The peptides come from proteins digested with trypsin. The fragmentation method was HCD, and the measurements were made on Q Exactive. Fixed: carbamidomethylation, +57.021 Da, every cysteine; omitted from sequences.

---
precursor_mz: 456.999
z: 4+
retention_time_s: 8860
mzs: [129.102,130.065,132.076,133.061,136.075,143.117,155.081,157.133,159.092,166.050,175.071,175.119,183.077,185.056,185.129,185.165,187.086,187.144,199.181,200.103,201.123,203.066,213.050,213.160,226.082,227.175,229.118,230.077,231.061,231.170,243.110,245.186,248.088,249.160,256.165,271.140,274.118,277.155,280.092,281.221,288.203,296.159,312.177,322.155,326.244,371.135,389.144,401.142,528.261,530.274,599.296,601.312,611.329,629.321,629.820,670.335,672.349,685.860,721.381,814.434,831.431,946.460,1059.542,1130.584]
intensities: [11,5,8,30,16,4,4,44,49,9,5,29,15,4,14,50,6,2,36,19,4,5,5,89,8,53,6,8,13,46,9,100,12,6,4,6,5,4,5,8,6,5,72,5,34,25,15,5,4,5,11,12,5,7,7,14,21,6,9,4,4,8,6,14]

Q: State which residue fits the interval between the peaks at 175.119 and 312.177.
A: Gap: 137.058 | Match: histidine (H) | Residue mass: 137.059

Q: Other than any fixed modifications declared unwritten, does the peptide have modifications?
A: No reportable modification.

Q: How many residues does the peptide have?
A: It has 16 residues.

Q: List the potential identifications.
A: AQAIALLDRFDALDHR
ID confidence: confident

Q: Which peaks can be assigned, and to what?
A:
- 175.119: y1
- 312.177: y2
- 611.329: y5
- 629.321: y10++
- 685.860: y11++
- 721.381: y12++
- 200.103: b2
- 271.140: b3
- 183.077: b2-NH3
- 629.820: y10++ isotope